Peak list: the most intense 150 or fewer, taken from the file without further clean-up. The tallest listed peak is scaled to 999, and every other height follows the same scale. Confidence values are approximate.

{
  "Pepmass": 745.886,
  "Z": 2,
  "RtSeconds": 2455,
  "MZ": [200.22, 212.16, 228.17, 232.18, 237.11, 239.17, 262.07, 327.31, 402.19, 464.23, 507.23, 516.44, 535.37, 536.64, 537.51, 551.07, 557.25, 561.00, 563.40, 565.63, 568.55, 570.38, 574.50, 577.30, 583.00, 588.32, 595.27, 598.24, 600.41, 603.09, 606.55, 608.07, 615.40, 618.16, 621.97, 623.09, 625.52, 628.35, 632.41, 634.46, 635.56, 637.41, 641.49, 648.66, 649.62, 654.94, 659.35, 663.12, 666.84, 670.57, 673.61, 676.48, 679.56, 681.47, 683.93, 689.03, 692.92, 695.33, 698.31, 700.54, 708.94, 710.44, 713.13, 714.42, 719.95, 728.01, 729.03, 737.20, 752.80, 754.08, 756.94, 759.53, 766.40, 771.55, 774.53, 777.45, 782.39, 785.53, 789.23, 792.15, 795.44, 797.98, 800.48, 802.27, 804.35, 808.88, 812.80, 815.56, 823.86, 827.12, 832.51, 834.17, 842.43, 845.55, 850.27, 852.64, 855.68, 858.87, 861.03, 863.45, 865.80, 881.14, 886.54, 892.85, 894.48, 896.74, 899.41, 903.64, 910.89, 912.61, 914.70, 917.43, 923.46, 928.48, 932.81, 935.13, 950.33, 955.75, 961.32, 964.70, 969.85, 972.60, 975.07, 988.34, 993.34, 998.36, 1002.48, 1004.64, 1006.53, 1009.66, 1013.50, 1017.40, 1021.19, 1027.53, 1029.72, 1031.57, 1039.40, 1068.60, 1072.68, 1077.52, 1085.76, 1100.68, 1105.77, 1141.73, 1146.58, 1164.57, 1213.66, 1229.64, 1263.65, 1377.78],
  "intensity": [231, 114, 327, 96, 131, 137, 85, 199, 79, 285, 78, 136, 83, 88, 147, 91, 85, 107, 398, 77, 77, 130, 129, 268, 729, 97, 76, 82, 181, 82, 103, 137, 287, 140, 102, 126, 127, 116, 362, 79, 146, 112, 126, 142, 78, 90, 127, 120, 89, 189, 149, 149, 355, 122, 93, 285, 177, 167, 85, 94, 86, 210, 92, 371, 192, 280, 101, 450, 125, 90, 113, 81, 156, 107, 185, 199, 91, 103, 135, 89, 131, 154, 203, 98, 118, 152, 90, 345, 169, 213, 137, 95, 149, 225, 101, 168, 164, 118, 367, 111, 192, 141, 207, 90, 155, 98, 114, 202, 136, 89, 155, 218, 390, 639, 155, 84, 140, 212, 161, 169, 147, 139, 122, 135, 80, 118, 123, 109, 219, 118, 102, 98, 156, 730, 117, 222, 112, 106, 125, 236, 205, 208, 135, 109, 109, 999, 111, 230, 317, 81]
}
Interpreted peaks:
200.22  a2
228.17  b2
327.31  b3
464.23  b4
535.37  a5
563.40  b5
577.30  y5
583.00  y10^2
632.41  y11^2
676.48  b6
679.56  b12^2
714.42  y6
737.20  parent-H2O^2
759.53  b7-H2O
777.45  b7
815.56  y7
928.48  y8
1027.53  y9
1100.68  b10
1146.58  y10-H2O
1164.57  y10
1229.64  b11
1263.65  y11
Suggested sequence: NLVHVITHGEEKD, high, 99%
Formula: C64H103N19O22 | Bond coverage: 10 of 12 | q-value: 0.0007 | From protein: Myosin regulatory light chain 2, ventricular/cardiac muscle isoform (MYL2, A0A6J0UGP0) | Position in protein: 153-165 | Taxon: Pogona vitticeps | Observed mass: 1489.757 Da

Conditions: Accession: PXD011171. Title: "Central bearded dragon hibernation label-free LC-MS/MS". The sample analysed here came from Pogona vitticeps. Enzyme: trypsin. Run on Orbitrap Fusion Lumos. MS2 resolution: low (0.5 m/z tolerance).